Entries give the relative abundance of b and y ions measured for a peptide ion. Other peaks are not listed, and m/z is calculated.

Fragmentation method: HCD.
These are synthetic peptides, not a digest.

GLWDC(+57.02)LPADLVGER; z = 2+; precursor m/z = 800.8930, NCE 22
171.113 1 b2
175.119 3 y1
304.162 1 y2
357.192 6 b3
361.183 14 y3
460.251 4 y4
472.219 7 b4
565.287 1 y10^2+
573.336 4 y5
622.801 1 y11^2+
632.250 9 b5
688.362 3 y6
715.840 29 y12^2+
745.334 39 b6
759.400 3 y7
772.382 1 y13^2+
842.387 1 b7
856.452 100 y8
913.424 2 b8
969.536 13 y9
1028.451 1 b9
1129.567 9 y10
1141.535 2 b10
1240.603 5 b11
1244.594 12 y11
1297.625 1 b12
1426.667 1 b13
1430.673 1 y12

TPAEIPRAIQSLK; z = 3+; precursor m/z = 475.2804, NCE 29
147.113 10 y1
199.108 13 b2
260.197 2 y2
270.145 4 b3
347.229 2 y3
399.187 2 b4
456.785 9 y8^2+
475.287 76 y4
512.271 1 b5
513.327 14 y9^2+
539.306 2 b10^2+
577.848 28 y10^2+
582.822 3 b11^2+
613.367 100 y11^2+
661.893 46 y12^2+
912.562 2 y8

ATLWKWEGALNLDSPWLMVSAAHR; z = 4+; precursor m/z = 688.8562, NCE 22
173.092 12 b2
472.255 5 b4
486.751 5 b8^2+
494.922 5 y13^3+
522.269 15 b9^2+
532.937 9 y14^3+
541.284 11 y5
570.631 6 y15^3+
578.811 10 b10^2+
584.308 11 y10^2+
627.824 21 y11^2+
635.833 23 b11^2+
640.353 7 y6
685.338 100 y12^2+
692.375 16 b12^2+
741.880 32 y13^2+
761.056 7 y20^3+
771.393 6 y7
798.901 85 y14^2+
823.083 19 y21^3+
855.443 21 y15^2+
860.778 22 y22^3+
919.473 14 y17^2+
1043.531 29 b9
1156.615 7 b10

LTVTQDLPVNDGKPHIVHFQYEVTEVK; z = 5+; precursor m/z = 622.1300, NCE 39
147.113 95 y1
215.139 70 b2
246.181 100 y2
314.207 7 b3
375.224 16 y3
415.255 31 b4
476.271 45 y4
539.286 4 b15^3+
543.314 10 b5
575.340 24 y5
575.970 7 y14^3+
640.320 38 y10^2+
658.341 58 b6
689.854 4 y11^2+
704.383 16 y6
714.032 7 y18^3+
746.396 7 y12^2+
747.399 7 b20^3+
771.425 5 b7
779.406 8 y20^3+
814.925 5 y13^2+
863.452 34 y14^2+
864.968 6 b16^2+
867.446 25 y7
956.010 5 y16^2+
995.504 15 y8
998.517 8 y26^3+
1013.523 4 y17^2+
1070.545 9 y18^2+
1142.573 17 y9
1279.632 18 y10
1378.700 12 y11
1480.761 4 b26^2+
1491.784 6 y12
1725.896 5 y14

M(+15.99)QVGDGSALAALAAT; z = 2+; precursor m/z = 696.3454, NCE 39
120.066 12 y1
191.103 10 y2
276.101 31 b2
375.170 27 b3
432.191 4 b4
547.218 7 b5
691.272 9 b7
762.309 100 b8
875.393 25 b9
946.430 9 b10
1017.467 11 b11

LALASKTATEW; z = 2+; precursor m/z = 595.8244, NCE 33
185.128 100 b2
205.097 48 y1
298.213 27 b3
334.140 4 y2
369.250 5 b4
435.187 2 y3
456.282 2 b5
503.764 1 y9^2+
506.225 1 y4
584.377 2 b6
607.272 3 y5
685.424 3 b7
735.367 7 y6
756.461 3 b8
822.399 24 y7
857.509 1 b9
893.436 26 y8
986.552 3 b10
1006.520 15 y9
1077.557 6 y10

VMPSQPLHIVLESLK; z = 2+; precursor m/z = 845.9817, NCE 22
147.113 1 y1
231.116 2 b2
347.229 2 y3
543.260 5 b5
688.424 1 y6
730.927 100 y13^2+
796.447 4 y14^2+
1148.704 11 y10
1344.734 1 b12
1460.847 3 y13

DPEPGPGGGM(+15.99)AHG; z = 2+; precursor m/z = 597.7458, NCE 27
213.087 24 b2
284.135 1 y3
342.130 51 b3
350.148 15 y8^2+
378.658 11 y9^2+
427.185 100 y10^2+
431.171 1 y4
439.182 2 b4
488.192 2 y5
491.706 7 y11^2+
496.204 4 b5
540.232 3 y12^2+
545.214 5 y6
560.230 3 b12^2+
602.235 4 y7
699.288 13 y8
756.309 12 y9
853.362 85 y10
982.393 4 b11
982.405 4 y11

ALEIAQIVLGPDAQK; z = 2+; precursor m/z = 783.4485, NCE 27
147.113 6 y1
185.128 27 b2
275.171 5 y2
314.171 59 b3
346.208 7 y3
427.255 20 b4
498.292 17 b5
558.288 26 y5
615.310 100 y6
626.351 25 b6
728.394 46 y7
739.435 21 b7
827.462 57 y8
838.503 19 b8
940.546 34 y9
951.587 7 b9
1068.605 27 y10
1139.642 37 y11
1252.726 9 y12
1381.769 3 y13

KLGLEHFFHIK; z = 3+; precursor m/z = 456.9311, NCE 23
147.113 28 y1
242.186 7 b2
260.197 14 y2
339.700 18 b6^2+
346.200 7 y5^2+
397.256 3 y3
414.729 10 y6^2+
544.324 15 y4
555.298 33 b9^2+
564.303 82 y9^2+
611.840 19 b10^2+
620.846 100 y10^2+
678.393 9 b6
691.393 25 y5

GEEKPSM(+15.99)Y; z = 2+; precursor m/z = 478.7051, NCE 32
182.081 60 y1
187.071 100 b2
316.114 9 b3
329.117 22 y2
388.168 1 b7^2+
416.149 12 y3
444.209 5 b4
513.201 94 y4
541.262 4 b5
628.294 22 b6
641.296 27 y5
770.339 41 y6
775.329 16 b7

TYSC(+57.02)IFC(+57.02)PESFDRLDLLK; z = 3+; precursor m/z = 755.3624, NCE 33
147.113 44 y1
260.197 24 y2
265.118 83 b2
352.150 17 b3
373.281 29 y3
379.250 2 y6^2+
488.308 6 y4
512.181 6 b4
553.814 5 y9^2+
625.265 3 b5
666.862 72 y11^2+
746.877 65 y12^2+
757.493 17 y6
820.411 93 y13^2+
872.520 6 y7
876.953 42 y14^2+
956.968 24 y15^2+
1000.484 90 y16^2+
1019.588 7 y8
1082.016 4 y17^2+
1106.620 15 y9
1235.663 4 y10
1332.716 100 y11
1492.746 26 y12
1639.815 18 y13

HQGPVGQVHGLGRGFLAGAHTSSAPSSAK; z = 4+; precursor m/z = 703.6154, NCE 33
147.113 18 y1
218.150 9 y2
266.125 46 b2
305.182 7 y3
323.146 6 b3
392.214 2 y4
470.741 1 b9^2+
486.741 8 y10^2+
489.267 24 y5
499.252 1 b10^2+
519.267 4 b5
550.770 2 y12^2+
560.304 6 y6
571.310 1 b17^3+
576.289 2 b6
586.289 3 y13^2+
590.317 2 b18^3+
613.996 4 b19^3+
647.336 7 y7
659.682 5 b20^3+
662.355 2 b13^2+
670.349 4 y21^3+
690.866 3 b14^2+
693.365 8 b21^3+
704.347 100 b7
716.365 3 y15^2+
722.375 3 b22^3+
734.368 19 y8
746.058 5 y23^3+
751.386 3 b23^3+
765.065 3 y24^3+
803.416 5 b8
830.438 6 y26^3+
835.416 25 y9
836.427 8 b26^3+
849.446 22 y27^3+
856.461 4 b17^2+
865.437 2 b27^3+
884.971 6 b18^2+
907.979 3 y19^2+
920.490 15 b19^2+
936.490 6 y20^2+
972.474 4 y10
1005.019 6 y21^2+
1054.553 3 y22^2+
1147.093 4 y24^2+